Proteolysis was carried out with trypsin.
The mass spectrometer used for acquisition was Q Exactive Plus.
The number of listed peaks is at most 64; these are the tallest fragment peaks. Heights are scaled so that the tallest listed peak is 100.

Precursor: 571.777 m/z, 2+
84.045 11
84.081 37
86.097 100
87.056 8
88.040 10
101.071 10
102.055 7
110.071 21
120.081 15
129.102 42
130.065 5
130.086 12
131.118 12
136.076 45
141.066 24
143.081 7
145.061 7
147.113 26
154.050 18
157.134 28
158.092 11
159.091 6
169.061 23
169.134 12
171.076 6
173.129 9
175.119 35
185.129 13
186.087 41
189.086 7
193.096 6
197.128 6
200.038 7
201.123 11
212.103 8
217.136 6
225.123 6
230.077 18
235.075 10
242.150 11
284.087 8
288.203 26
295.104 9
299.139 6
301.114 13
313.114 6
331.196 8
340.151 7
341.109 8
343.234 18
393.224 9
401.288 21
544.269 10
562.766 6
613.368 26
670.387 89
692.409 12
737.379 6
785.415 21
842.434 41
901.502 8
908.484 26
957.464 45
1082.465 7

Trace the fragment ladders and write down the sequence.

The precursor ion at m/z 571.777 carries charge 2+, so its neutral mass is 1141.539 Da.

Start at 19.018 (water plus a proton) and follow the y series from the C-terminus:
y1 175.119: +156.101 = R
y2 288.203: +113.084 = L/I
y3 401.288: +113.085 = L/I
y5 613.368: +212.080 = a gap (could be D + P, in either order)
y6 670.387: +57.019 = G
y7 785.415: +115.028 = D
y8 842.434: +57.019 = G
y9 957.464: +115.030 = D
From the final y ion to the whole peptide (MH+): 185.08 = a gap (could be A + N, or G + Q, in either order)

The b series is read from the N-terminus and starts from a proton (1.007):
b2 186.087: +185.080 = a gap (could be A + N, or G + Q, in either order)
b3 301.114: +115.027 = D

Partial sequence: [185.080 Da]DGDG[212.080 Da]LLR. Read L as L or I.

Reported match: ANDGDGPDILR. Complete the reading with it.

185.080 Da is AN, whose residues add up to 185.080.
212.080 Da is PD, whose residues add up to 212.080.
Whole peptide: calculated 1141.536 Da, measured 1141.539.

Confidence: secure
Explained peaks: {"y1": 175.119, "y2": 288.203, "y3": 401.288, "y5": 613.368, "y6": 670.387, "y7": 785.415, "y8": 842.434, "y9": 957.464, "b2": 186.087, "b3": 301.114, "b2-NH3": 169.061, "b3-NH3": 284.087, "b4-NH3": 341.109, "a2": 158.092, "p-H2O++": 562.766, "internal-ND": 230.077, "Imm-L/I": 86.097, "Imm-N": 87.056, "Imm-D": 88.040}